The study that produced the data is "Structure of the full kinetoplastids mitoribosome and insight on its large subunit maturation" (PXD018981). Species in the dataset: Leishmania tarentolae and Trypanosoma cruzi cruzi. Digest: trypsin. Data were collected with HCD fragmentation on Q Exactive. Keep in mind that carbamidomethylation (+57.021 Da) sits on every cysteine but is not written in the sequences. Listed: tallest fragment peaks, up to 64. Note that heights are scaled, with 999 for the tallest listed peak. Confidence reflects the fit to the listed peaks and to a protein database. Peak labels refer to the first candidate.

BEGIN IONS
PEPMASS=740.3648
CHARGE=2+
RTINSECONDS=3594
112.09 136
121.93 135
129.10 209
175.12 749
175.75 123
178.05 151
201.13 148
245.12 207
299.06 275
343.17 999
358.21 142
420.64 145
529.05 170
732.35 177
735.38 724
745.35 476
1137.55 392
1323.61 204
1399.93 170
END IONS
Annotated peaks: 175.12: y1 +R, 735.38: y6, 1137.55: y10, 1323.61: y12 +AD, 343.17: b3 +RAD, 745.35: b7, 245.12: y2-NH3, 358.21: y3-NH3, 112.09: imm R-NH3
Hits:
1. RADSLSDCTVISR, good, 90%
Modifications: only the fixed ones; Theoretical neutral mass: 1478.7147 Da; Matched intensity: 70%; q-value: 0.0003; Protein: G domain-containing protein (LtaPh_3551800, A0A640KTU8); Residues: 427-439